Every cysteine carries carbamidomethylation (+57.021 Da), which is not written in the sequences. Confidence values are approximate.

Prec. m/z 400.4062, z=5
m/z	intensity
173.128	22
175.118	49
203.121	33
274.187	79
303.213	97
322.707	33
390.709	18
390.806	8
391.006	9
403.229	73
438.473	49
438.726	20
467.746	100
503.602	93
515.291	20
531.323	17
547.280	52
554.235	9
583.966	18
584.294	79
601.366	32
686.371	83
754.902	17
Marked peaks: 175.118: y1 +R, 274.187: y2 +V, 403.229: y3 +E, 531.323: y4 +K, 322.707: y5^2 +I, 686.371: y11^2, 754.902: y12^2 +H, 503.602: y12^3, 547.280: y13^3 +M, 203.121: a2
Best hit: MVQMHANQREEIKEVR [99%]
Modified residues: none
Molecular formula: C82H140N28O26S2
Error: +0.6 ppm
Matched intensity: 52%
Backbone bonds with an ion: 8 of 15
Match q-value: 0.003
Protein match: Elongation factor G 1 (fusA, Q88QN8)
Residues: 372-387
Neutral mass: 1996.995 Da

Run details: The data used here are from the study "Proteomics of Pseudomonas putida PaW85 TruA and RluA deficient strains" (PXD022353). organism=Pseudomonas putida KT2440. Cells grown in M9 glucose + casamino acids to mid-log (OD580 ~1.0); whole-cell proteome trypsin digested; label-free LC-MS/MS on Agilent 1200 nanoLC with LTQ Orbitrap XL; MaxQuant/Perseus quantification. Sample conditions: strain: PaW85 (KT2440 isogenic); material: whole cells; genotype: truA deletion; medium: M9 glucose + casamino acids; time: mid-log phase. Cleaved with trypsin. For these measurements the instrument was LTQ Orbitrap XL.